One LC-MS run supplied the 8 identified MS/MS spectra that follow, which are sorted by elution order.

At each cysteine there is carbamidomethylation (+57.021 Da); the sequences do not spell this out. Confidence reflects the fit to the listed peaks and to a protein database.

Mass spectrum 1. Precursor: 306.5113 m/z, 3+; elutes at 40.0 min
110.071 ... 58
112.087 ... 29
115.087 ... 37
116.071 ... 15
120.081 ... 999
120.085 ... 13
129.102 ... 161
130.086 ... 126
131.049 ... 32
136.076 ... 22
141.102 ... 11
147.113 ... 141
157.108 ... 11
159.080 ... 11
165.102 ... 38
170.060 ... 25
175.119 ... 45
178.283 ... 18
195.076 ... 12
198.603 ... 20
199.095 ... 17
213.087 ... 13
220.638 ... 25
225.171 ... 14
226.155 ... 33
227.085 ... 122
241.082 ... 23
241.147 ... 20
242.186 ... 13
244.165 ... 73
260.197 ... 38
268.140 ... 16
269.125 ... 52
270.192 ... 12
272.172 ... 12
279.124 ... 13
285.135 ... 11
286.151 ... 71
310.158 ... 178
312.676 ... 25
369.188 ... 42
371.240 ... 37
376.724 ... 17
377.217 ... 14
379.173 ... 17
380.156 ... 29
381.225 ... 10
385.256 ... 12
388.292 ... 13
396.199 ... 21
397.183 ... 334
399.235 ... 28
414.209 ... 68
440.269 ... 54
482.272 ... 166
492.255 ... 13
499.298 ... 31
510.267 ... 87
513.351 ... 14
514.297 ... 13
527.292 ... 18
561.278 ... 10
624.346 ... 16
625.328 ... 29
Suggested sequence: FQERLPK [high]
Peak annotations:
* 147.11 = y1+
* 244.17 = y2+
* 513.35 = y4+
* 561.28 = b4+
* 129.10 = y1-H2O+
* 130.09 = y1-NH3+
* 226.16 = y2-H2O+
* 376.72 = y6-H2O++
* 377.22 = y6-NH3++
* 381.23 = internal-ERL-H2O
* 396.20 = internal-QER-H2O
* 399.24 = internal-ERL
* 414.21 = internal-QER
* 527.29 = internal-QERL
* 112.09 = R-NH3 immonium
* 120.08 = F immonium

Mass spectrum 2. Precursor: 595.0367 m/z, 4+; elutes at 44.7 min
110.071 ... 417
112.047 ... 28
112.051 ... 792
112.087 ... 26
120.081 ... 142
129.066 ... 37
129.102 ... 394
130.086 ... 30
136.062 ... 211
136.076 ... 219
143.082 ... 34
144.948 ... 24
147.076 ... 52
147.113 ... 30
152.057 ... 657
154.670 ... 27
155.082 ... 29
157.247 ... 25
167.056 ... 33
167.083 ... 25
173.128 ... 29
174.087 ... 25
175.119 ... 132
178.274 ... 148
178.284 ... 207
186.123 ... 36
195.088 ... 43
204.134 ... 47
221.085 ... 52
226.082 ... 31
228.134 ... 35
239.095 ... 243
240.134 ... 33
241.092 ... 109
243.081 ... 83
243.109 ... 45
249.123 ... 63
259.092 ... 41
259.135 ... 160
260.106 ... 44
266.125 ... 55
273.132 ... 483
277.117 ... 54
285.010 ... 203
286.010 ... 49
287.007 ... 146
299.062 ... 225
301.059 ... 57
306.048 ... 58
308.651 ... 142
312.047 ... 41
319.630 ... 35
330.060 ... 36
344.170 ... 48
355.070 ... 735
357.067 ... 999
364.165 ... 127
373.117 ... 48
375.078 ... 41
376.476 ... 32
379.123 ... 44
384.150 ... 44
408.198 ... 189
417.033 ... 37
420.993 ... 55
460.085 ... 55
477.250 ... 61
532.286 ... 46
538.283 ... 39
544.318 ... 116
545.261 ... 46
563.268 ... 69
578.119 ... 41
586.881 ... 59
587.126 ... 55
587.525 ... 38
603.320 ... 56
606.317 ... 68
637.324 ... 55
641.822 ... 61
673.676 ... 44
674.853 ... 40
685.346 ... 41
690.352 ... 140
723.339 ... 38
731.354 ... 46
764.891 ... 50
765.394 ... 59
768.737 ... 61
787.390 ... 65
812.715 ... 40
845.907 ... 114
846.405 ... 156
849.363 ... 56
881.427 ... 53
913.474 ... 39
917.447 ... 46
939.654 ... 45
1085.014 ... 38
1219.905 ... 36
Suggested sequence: HQAAHAAAGTPRPVYPCDLCGK [very high]
Peak annotations:
* 147.11 = y1+
* 204.13 = y2+
* 364.17 = y3+
* 477.25 = y4+
* 849.36 = y7+
* 731.35 = y12++
* 845.91 = y15++
* 881.43 = y16++
* 266.13 = b2+
* 408.20 = b4+
* 545.26 = b5+
* 273.13 = b5++
* 308.65 = b6++
* 344.17 = b7++
* 764.89 = b15++
* 129.10 = y1-H2O+
* 130.09 = y1-NH3+
* 186.12 = y2-H2O+
* 674.85 = b14-NH3++
* 373.12 = internal-PCD
* 110.07 = H immonium
* 112.09 = R-NH3 immonium
* 136.08 = Y immonium
* 765.39 = b15++ M+1
* 846.41 = y15++ M+1

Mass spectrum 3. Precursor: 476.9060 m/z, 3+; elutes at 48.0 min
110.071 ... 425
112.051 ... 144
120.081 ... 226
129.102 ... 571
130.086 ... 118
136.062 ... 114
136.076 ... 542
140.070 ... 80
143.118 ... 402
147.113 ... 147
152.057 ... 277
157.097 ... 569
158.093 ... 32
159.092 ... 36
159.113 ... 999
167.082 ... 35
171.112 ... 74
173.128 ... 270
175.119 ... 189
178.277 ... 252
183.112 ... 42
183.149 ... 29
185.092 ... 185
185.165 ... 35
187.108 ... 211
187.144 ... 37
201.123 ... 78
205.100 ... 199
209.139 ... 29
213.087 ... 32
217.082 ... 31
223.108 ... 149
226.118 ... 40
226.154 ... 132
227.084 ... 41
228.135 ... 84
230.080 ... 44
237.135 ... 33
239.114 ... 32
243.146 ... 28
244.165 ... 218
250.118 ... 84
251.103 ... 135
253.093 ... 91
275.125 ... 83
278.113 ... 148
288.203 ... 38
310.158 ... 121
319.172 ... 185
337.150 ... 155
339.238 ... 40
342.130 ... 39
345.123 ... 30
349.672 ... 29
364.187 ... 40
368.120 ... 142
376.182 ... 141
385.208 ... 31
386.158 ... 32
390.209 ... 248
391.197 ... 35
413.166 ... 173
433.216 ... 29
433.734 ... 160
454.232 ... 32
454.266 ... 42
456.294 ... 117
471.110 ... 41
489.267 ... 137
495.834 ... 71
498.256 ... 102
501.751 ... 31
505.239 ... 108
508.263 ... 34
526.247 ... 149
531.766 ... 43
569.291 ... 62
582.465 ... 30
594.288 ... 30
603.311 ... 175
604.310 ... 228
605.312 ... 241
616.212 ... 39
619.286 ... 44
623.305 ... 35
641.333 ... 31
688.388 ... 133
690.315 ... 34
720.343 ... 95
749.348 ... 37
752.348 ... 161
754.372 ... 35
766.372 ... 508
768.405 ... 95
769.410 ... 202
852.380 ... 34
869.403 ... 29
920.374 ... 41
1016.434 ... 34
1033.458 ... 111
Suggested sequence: GIPKLDDANDAGSR [high]
Peak annotations:
* 175.12 = y1+
* 319.17 = y3+
* 390.21 = y4+
* 505.24 = y5+
* 619.29 = y6+
* 690.32 = y7+
* 920.37 = y9+
* 1033.46 = y10+
* 171.11 = b2+
* 158.09 = y1-NH3+
* 337.15 = y7-NH3++
* 1016.43 = y10-NH3+
* 454.23 = b9-NH3++
* 143.12 = a2+

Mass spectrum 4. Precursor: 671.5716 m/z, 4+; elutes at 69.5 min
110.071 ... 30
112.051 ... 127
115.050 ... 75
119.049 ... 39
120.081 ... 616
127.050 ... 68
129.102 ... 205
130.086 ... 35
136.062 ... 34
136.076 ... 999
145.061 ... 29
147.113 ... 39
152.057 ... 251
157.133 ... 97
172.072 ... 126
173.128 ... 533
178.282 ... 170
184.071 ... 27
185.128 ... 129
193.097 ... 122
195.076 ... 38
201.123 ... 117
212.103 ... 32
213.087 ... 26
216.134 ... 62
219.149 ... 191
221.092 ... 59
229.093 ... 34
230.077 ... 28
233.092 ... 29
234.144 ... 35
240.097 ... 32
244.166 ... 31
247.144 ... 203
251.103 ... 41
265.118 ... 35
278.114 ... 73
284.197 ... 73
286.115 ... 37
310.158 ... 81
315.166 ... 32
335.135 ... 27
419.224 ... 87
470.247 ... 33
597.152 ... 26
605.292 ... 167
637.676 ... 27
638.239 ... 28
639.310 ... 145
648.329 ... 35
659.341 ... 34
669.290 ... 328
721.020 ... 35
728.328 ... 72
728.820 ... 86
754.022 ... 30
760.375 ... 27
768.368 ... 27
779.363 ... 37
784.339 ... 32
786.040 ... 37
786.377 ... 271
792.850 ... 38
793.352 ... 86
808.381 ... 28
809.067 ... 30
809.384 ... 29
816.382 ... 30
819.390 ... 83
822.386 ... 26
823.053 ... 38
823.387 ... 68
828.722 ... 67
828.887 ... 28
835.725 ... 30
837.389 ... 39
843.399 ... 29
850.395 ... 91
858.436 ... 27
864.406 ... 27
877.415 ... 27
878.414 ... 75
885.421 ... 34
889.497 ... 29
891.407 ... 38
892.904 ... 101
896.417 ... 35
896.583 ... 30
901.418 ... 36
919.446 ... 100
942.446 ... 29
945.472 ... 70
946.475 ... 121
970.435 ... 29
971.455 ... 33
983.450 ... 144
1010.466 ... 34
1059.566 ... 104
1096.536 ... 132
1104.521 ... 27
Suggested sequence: SIEYCDVDHRLPGNQIFGYGQSK [high]
Peak annotations:
* 147.11 = y1+
* 234.14 = y2+
* 419.22 = y4+
* 639.31 = y6+
* 786.38 = y7+
* 201.12 = b2+
* 892.90 = b15++
* 129.10 = y1-H2O+
* 130.09 = y1-NH3+
* 216.13 = y2-H2O+
* 768.37 = y7-H2O+
* 173.13 = a2+
* 278.11 = internal-GYG
* 110.07 = H immonium
* 120.08 = F immonium
* 136.08 = Y immonium

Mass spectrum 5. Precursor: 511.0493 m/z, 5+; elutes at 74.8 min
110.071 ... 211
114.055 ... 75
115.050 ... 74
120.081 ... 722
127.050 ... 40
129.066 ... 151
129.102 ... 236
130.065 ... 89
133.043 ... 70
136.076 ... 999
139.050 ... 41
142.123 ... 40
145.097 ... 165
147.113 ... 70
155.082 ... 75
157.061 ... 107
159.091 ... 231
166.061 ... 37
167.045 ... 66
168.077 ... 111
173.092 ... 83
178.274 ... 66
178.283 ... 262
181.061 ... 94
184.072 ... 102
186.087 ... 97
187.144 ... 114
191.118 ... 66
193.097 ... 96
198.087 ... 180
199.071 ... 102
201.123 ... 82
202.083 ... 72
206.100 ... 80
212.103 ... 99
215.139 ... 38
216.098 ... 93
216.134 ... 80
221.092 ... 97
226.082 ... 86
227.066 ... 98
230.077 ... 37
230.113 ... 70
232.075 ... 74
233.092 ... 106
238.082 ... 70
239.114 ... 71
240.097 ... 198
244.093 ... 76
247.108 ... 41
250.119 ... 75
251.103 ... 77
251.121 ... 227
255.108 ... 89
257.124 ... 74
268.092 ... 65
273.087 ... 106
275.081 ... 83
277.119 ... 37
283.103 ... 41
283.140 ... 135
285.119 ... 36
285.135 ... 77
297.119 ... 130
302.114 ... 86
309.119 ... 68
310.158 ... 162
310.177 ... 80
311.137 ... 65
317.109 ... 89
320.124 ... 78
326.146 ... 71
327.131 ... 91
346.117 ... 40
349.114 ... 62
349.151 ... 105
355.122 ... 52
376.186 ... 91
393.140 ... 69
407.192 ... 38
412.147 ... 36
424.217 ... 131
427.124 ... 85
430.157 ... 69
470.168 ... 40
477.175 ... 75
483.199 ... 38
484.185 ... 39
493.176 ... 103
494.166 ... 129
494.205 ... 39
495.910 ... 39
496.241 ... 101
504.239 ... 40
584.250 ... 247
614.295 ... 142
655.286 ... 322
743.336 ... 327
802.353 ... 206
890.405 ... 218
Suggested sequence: ITAFHNAHDLSKWDLFACNYK [high]
Peak annotations:
* 147.11 = y1+
* 310.18 = y2+
* 424.22 = y3+
* 584.25 = y4+
* 655.29 = y5+
* 802.35 = y6+
* 215.14 = b2+
* 504.24 = b9++
* 129.10 = y1-H2O+
* 407.19 = y3-NH3+
* 890.41 = y14-NH3++
* 187.14 = a2+
* 346.12 = internal-ACN
* 376.19 = internal-DLF
* 110.07 = H immonium
* 120.08 = F immonium
* 133.04 = C(cam) immonium
* 136.08 = Y immonium
* 159.09 = W immonium

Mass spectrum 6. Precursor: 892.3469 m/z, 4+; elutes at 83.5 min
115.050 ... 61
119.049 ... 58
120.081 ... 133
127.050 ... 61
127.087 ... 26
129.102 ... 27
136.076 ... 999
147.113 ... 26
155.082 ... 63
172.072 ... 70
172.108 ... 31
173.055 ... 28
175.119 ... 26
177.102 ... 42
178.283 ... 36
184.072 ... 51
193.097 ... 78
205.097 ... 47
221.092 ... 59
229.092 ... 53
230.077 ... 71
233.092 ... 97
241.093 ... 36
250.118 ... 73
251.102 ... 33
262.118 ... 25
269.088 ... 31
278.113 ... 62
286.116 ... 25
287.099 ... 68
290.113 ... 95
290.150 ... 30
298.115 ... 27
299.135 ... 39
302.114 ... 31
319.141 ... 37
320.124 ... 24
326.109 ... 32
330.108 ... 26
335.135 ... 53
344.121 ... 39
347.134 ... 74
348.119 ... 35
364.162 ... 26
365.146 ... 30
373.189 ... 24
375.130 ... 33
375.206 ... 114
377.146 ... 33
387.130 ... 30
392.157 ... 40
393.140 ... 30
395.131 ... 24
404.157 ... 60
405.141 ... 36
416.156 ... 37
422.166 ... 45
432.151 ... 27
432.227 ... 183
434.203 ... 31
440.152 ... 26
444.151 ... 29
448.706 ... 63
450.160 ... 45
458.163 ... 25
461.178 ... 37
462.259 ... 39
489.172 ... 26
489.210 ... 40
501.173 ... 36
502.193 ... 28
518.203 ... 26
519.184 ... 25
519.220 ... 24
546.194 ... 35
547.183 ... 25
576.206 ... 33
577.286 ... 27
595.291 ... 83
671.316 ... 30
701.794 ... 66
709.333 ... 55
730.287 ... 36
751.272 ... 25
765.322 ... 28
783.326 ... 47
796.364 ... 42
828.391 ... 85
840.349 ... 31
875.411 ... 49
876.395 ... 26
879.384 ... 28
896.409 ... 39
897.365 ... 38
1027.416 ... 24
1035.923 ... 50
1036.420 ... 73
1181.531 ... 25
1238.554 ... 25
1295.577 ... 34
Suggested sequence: GGDGYDGGYGGFDDYGGYNNYGYGNDGFDDRMR [high]
Peak annotations:
* 175.12 = y1+
* 462.26 = y3+
* 577.29 = y4+
* 896.41 = y7+
* 448.71 = y7++
* 701.79 = y12++
* 783.33 = y13++
* 840.35 = y14++
* 897.37 = y15++
* 1035.92 = y18++
* 115.05 = b2+
* 230.08 = b3+
* 287.10 = b4+
* 450.16 = b5+
* 879.38 = y7-NH3+
* 1027.42 = y18-NH3++
* 269.09 = b4-H2O+
* 432.15 = b5-H2O+
* 547.18 = b6-H2O+
* 422.17 = a5+
* 262.12 = internal-GGF
* 278.11 = internal-GGY
* 320.12 = internal-GFD
* 335.14 = internal-GYN
* 344.12 = internal-GNDG
* 377.15 = internal-GGFD
* 392.16 = internal-YNN
* 393.14 = internal-GDGY
* 518.20 = internal-DDRM
* 120.08 = F immonium
* 136.08 = Y immonium
* 1036.42 = y18++ M+1

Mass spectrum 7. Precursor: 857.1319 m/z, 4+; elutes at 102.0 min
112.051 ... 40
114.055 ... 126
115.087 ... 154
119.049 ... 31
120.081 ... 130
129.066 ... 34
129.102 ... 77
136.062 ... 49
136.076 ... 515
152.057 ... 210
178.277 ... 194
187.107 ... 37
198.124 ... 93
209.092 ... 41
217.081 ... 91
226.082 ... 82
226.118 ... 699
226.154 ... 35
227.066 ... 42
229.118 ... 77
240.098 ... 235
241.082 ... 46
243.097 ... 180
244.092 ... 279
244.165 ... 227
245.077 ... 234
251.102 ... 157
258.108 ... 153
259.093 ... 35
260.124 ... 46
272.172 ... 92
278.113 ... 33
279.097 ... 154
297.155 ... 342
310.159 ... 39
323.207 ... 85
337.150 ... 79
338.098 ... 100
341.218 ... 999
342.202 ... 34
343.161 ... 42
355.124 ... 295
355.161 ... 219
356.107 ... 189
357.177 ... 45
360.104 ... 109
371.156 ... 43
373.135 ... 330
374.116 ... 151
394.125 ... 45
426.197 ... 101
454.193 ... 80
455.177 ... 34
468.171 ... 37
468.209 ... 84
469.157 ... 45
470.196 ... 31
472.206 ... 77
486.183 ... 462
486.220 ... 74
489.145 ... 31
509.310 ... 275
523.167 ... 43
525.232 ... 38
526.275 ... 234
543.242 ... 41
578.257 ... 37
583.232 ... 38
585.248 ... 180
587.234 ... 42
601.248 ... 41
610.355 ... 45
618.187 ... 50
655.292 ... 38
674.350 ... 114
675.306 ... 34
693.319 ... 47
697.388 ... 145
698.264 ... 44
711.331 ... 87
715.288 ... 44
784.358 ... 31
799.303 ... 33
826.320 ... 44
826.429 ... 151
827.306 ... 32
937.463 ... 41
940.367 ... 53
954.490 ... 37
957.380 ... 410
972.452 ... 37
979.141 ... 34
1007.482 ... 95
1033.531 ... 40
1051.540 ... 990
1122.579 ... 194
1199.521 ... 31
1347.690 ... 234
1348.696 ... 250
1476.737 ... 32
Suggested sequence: (+42.01)-AEQDVENELLDYDEDEEPQAPQESTPAPPK [very high]
Peak annotations:
* 244.17 = y2+
* 341.22 = y3+
* 509.31 = y5+
* 610.36 = y6+
* 697.39 = y7+
* 826.43 = y8+
* 954.49 = y9+
* 1051.54 = y10+
* 526.28 = y10++
* 1122.58 = y11+
* 1347.69 = y13+
* 674.35 = y13++
* 1476.74 = y14+
* 114.06 = b1+
* 243.10 = b2+
* 371.16 = b3+
* 486.18 = b4+
* 585.25 = b5+
* 957.38 = b8+
* 129.10 = y1-H2O+
* 226.15 = y2-H2O+
* 323.21 = y3-H2O+
* 937.46 = y9-NH3+
* 1033.53 = y10-H2O+
* 468.17 = b4-H2O+
* 469.16 = b4-NH3+
* 343.16 = a3+
* 198.12 = internal-PQ-CO
* 217.08 = internal-ES
* 226.12 = internal-PQ
* 227.07 = internal-DE-H2O
* 229.12 = internal-VE
* 240.10 = internal-EQ-H2O
* 241.08 = internal-EE-H2O
* 244.09 = internal-QD
* 245.08 = internal-DE
* 251.10 = internal-DY-CO
* 258.11 = internal-EQ
* 259.09 = internal-EE
* 279.10 = internal-DY
* 297.16 = internal-PQA
* 337.15 = internal-EPQ-H2O
* 342.20 = internal-LLD
* 355.12 = internal-EQD-H2O
* 355.16 = internal-EPQ
* 357.18 = internal-NEL
* 360.10 = internal-DED
* 373.14 = internal-EQD
* 394.13 = internal-DYD
* 426.20 = internal-EPQA
* 472.21 = internal-EQDV
* 486.22 = internal-ENEL
* 489.15 = internal-DEDE
* 523.17 = internal-DYDE
* 543.24 = internal-PQEST
* 136.08 = Y immonium
* 1348.70 = y13+ M+1

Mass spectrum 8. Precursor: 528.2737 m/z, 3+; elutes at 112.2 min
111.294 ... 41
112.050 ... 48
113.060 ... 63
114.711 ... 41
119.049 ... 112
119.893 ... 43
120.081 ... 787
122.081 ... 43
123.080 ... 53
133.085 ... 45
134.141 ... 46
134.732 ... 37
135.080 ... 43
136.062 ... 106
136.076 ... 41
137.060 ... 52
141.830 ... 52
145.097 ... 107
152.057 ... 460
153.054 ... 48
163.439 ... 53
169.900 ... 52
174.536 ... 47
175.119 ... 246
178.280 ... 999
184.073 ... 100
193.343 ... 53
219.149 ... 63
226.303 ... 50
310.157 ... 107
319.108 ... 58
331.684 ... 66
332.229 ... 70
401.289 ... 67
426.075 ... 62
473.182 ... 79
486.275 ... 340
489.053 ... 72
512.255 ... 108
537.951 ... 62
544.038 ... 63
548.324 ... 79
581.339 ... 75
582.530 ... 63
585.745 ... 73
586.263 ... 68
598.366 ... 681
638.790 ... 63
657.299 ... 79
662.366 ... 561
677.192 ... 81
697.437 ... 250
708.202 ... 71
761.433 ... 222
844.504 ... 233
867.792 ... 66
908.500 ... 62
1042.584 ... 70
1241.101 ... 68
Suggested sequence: TASCALAFVNM(+15.99)LLR [high]
Peak annotations:
* 175.12 = y1+
* 401.29 = y3+
* 548.32 = y4+
* 662.37 = y5+
* 331.68 = y5++
* 761.43 = y6+
* 908.50 = y7+
* 598.37 = y5-CH4SO+
* 697.44 = y6-CH4SO+
* 844.50 = y7-CH4SO+
* 473.18 = b5-H2O+
* 586.26 = b6-H2O+
* 657.30 = b7-H2O+
* 145.10 = a2+
* 319.11 = internal-ASC
* 120.08 = F immonium

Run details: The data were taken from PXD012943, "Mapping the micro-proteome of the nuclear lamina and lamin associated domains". The sample originates from Mus musculus. Proximity labelling (BioID with BioSITe peptide enrichment) in mouse fibroblasts maps proteins at the nuclear lamina and lamin-associated domains (LADs). Cells expressing BirA-m6A-tracer with DD-Dam-LMNB1 were grown with or without shield-1 ligand, and compared with LAP2β-BioID and BirA-m6A-tracer-only controls. The digesting enzyme was trypsin. The peptide ions were fragmented by HCD; the mass spectrometer was LTQ Orbitrap.